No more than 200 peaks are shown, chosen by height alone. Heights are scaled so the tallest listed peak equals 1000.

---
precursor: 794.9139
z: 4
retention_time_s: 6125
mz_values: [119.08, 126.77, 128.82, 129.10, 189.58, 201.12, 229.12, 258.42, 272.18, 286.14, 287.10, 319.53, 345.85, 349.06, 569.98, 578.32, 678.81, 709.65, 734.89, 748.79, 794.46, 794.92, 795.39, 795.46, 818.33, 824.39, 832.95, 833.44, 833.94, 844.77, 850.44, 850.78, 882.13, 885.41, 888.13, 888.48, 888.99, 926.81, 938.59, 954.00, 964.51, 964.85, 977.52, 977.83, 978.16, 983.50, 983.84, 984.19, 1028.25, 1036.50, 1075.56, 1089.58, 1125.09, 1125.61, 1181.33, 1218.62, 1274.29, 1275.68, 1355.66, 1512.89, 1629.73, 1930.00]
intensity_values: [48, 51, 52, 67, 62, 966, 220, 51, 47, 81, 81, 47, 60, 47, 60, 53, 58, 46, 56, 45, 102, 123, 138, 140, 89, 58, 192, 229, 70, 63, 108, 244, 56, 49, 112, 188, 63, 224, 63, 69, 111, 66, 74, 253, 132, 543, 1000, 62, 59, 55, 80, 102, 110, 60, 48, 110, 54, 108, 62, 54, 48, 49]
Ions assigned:
129.10 → y1-18
201.12 → a2
229.12 → b2
286.14 → b3
287.10 → int(GND)
734.89 → y13(2+)
832.95 → y15(2+)
833.44 → y15(2+) isotope
833.94 → y15(2+) 2nd isotope
850.44 → y23(3+)
850.78 → y23(3+) isotope
888.13 → y24(3+)
888.48 → y16-18(2+)
888.99 → y16-18(2+) isotope
954.00 → y17(2+)
964.51 → y26(3+)
983.50 → y27(3+)
1075.56 → y19(2+)
1089.58 → y10
1125.09 → y20(2+)
1218.62 → y11
1355.66 → y12
Match: N[Deamidated]LGNDLSNVVDKLEPVLHEGLETVDNTLK [0.90]
PTMs: deamidation on N1
Monoisotopic mass: 3175.6249 Da
Matched intensity: 49%
Protein match: BPI fold-containing family A member 2 (BPIFA2, Q96DR5)
Organism: Homo sapiens

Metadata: Sample source (organism): Homo sapiens. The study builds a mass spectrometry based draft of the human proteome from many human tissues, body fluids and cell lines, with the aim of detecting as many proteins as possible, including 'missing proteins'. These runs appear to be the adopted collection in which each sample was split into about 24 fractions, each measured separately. How were the ions fragmented? By HCD.